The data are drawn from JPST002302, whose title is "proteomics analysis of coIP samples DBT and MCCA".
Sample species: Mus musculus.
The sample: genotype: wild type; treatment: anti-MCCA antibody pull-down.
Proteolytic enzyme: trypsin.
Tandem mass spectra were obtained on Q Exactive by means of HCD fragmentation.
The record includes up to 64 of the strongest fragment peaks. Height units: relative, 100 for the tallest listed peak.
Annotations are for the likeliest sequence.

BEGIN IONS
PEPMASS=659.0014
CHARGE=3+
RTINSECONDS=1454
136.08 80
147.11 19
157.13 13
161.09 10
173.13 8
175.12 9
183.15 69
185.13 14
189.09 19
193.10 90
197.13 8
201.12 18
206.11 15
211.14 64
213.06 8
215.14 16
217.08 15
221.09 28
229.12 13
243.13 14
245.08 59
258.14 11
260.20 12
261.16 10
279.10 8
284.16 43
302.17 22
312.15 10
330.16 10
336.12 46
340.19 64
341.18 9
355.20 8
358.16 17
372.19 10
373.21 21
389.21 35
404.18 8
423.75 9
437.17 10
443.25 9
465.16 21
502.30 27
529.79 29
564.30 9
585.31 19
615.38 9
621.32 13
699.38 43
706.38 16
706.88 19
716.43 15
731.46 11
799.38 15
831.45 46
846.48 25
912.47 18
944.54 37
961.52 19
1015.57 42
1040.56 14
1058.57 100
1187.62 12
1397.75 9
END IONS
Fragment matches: y1 +K at 147.11, y2 +L at 260.20, y6 at 731.46, y7^2 +D at 423.75, y8 +N[Deamidated] at 961.52, y9 +P at 1058.57, y9^2 at 529.79, y10 +E at 1187.62, y12 +PL at 1397.75, y12^2 at 699.38, b2 +GY at 221.09, b3 +D at 336.12, b4 +E at 465.16, y9-H2O at 1040.56, y10-H2O^2 at 585.31, a2 at 193.10, a4 at 437.17, int. EIP at 340.19, int. DEI at 358.16, immonium Y at 136.08
Likeliest peptide: GYDEIPLEPN[Deamidated]DKTEILK
Posterior probability: 99%
Elemental formula: C88H139N19O32 | Precursor error: -0.5 ppm | Matched intensity: 43% | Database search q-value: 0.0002 | Protein match: Titin (Ttn, A2ASS6) | Position in protein: 13130-13146 | Precursor neutral mass: 1973.982 Da